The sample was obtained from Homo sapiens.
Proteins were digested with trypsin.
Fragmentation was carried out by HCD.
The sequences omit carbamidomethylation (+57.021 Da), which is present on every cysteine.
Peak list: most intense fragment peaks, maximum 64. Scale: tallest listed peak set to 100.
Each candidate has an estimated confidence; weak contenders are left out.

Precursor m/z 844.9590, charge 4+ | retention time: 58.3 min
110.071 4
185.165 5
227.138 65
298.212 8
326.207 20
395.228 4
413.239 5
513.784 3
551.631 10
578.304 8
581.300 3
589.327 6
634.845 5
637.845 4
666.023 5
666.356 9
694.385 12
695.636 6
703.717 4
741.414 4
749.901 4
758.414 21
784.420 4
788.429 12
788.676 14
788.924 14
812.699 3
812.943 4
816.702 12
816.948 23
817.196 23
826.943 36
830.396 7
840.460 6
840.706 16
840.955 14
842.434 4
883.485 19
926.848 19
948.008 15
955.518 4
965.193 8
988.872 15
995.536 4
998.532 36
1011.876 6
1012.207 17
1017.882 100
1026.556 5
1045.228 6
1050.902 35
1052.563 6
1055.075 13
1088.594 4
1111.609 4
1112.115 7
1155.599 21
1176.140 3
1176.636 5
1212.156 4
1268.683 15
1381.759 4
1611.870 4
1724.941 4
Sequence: [+42.0106]-ALVSADSRIAELLTELHQLIKQTQEERSR (very high, 99%)
Modifications: acetylation on the N-terminus | Formula: C144H246N44O49 | Matched intensity: 92% | Bonds covered: 19 of 28 | Protein match: SAGA-associated factor 29 (SGF29, Q96ES7) | Protein positions: 2-30 | Organism: Homo sapiens | Neutral mass: 3375.807 Da | Residues the ladder does not order: S7-R8, K21-R29
Marked peaks:
  110.07 imm. H
  227.14 b2+
  298.21 a3+
  326.21 b3+
  395.23 b4-H2O+
  413.24 b4+
  513.78 b10++
  551.63 y13+++
  578.30 b11++
  581.30 y9++
  589.33 y14+++
  634.85 b12++
  637.85 y10++
  666.02 y16+++
  666.36 y16+++ M+1
  694.39 y11++
  703.72 y17+++
  741.41 y18+++
  749.90 y12-NH3++
  758.41 y12++
  784.42 y19+++
  788.43 y27++++
  788.68 y27++++ M+1
  788.92 y27++++ M+2
  816.70 y28++++
  816.95 y28++++ M+1
  817.20 y28++++ M+2
  826.94 y13++
  840.46 p-H2O++++
  840.71 p-NH3++++
  840.96 p-NH3++++ M+1
  842.43 b8+
  883.49 y14++
  926.85 y23+++
  948.01 y15++
  955.52 b9+
  965.19 y24+++
  988.87 y25+++
  995.54 b18++
  998.53 y16++
  1017.88 y26+++
  1026.56 b10+
  1050.90 y27+++
  1055.08 y17++
  1088.59 y28+++
  1111.61 y18++
  1112.12 y18++ M+1
  1155.60 b11+
  1176.14 y19++
  1176.64 y19++ M+1
  1268.68 b12+
  1381.76 b13+
  1611.87 b15+
  1724.94 b16+